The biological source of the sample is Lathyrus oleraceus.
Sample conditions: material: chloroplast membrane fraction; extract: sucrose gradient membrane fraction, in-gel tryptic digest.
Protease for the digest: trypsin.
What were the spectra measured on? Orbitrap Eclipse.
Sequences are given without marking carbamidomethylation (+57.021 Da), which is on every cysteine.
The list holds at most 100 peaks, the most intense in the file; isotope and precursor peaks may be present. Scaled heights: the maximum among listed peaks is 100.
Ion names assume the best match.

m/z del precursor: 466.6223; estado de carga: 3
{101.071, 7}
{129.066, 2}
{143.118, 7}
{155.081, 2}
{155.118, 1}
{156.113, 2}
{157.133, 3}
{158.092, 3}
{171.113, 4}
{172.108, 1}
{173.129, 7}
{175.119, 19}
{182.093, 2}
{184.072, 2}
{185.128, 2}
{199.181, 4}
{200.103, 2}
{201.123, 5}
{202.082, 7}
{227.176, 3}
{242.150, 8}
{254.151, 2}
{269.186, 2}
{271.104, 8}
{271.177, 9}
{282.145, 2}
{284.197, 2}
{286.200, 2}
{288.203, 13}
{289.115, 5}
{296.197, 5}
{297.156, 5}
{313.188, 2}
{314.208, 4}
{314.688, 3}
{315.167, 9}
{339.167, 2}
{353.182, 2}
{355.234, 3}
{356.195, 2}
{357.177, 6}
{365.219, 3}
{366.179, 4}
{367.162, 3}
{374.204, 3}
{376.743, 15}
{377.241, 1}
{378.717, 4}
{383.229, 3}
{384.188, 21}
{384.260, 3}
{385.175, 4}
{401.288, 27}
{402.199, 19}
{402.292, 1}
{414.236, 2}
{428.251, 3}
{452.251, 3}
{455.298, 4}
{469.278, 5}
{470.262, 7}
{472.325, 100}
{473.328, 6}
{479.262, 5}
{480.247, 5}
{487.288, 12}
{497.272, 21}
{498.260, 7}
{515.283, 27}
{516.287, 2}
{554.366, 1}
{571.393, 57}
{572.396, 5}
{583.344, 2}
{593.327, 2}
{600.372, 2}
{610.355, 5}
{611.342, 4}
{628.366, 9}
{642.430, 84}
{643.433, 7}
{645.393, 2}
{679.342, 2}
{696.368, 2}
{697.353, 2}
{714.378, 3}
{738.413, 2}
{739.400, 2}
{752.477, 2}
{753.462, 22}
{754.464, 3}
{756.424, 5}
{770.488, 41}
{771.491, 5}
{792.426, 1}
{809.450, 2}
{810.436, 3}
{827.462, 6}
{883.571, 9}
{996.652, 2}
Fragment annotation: 101.071 imm. Q, 143.118 AV-CO internal, 157.133 AL-CO internal, 158.092 y1-NH3, 171.113 AV internal, 172.108 QA-CO internal, 173.129 a2, 175.119 y1, 184.072 SN-H2O internal, 185.128 AL internal, 199.181 LI-CO internal, 200.103 QA internal, 201.123 b2, 202.082 SN internal, 227.176 LI internal, 242.150 IQ internal, 271.104 SNS-H2O internal, 271.177 y2-NH3, 284.197 VAL internal, 286.200 y5²⁺, 288.203 y2, 289.115 SNS internal, 296.197 SLI-H2O internal, 297.156 b3-H2O, 313.188 IQA internal, 314.208 SLI internal, 315.167 b3, 355.234 LIQ internal, 374.204 a4, 384.188 b4-H2O, 384.260 y3-NH3, 385.175 b4-NH3, 401.288 y3, 402.199 b4, 402.292 y3 M+1, 428.251 NSLI internal, 455.298 y4-NH3, 472.325 y4, 473.328 y4 M+1, 487.288 a5, 497.272 b5-H2O, 498.260 b5-NH3, 515.283 b5, 516.287 b5 M+1, 554.366 y5-NH3, 571.393 y5, 572.396 y5 M+1, 600.372 a6, 610.355 b6-H2O, 611.342 b6-NH3, 628.366 b6, 642.430 y6, 643.433 y6 M+1, 738.413 b7-H2O, 739.400 b7-NH3, 753.462 y7-NH3, 754.464 y7-NH3 M+1, 756.424 b7, 770.488 y7, 771.491 y7 M+1, 809.450 b8-H2O, 810.436 b8-NH3, 827.462 b8, 883.571 y8, 996.652 y9
Suggested sequence: LSNSLIQAVALLR (confident)
PTMs: none; Chemical formula: C62H112N18O18; Theoretical neutral mass: 1396.8402 Da; Intensity explained: 86%; Neutral mass: 1396.845 Da